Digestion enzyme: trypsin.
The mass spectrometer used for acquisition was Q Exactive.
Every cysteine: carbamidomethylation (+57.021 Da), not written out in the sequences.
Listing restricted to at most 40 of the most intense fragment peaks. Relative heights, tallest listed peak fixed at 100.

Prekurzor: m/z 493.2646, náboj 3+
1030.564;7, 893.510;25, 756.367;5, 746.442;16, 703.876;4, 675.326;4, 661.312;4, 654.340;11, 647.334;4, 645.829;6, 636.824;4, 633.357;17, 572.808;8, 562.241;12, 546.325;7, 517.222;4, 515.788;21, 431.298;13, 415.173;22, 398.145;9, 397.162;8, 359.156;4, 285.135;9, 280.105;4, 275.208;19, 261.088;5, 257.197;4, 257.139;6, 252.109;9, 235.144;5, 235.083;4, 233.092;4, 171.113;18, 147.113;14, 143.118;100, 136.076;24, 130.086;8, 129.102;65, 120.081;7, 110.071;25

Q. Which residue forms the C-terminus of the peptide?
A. The residue is lysine (K).

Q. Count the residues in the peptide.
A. Number of residues: 13.

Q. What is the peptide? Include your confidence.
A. AVYNHFISDGVKK, probability 99%

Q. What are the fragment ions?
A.
143.118	a2
129.102	y1-H2O
110.071	immonium H
893.510	y8
136.076	immonium Y
415.173	internal YNH
515.788	y9++
275.208	y2
171.113	b2
633.357	y6
746.442	y7
147.113	y1
431.298	y4
562.241	internal YNHF
654.340	y11++
285.135	internal HF
252.109	internal NH
572.808	y10++
130.086	y1-NH3
1030.564	y9
546.325	y5
120.081	immonium F
257.139	internal HF-CO
645.829	y11-NH3++
257.197	y2-H2O
703.876	y12++
359.156	internal SDGV

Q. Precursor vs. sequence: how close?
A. Theoretical m/z 493.2648; mass error -0.4 ppm.

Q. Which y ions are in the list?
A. y1, y2, y4, y5, y6, y7, y8, y9, y10, y11 and y12.

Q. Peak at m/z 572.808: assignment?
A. m/z 572.808 represents y10++, namely the last 10 residues (NHFISDGVKK), charge 2+.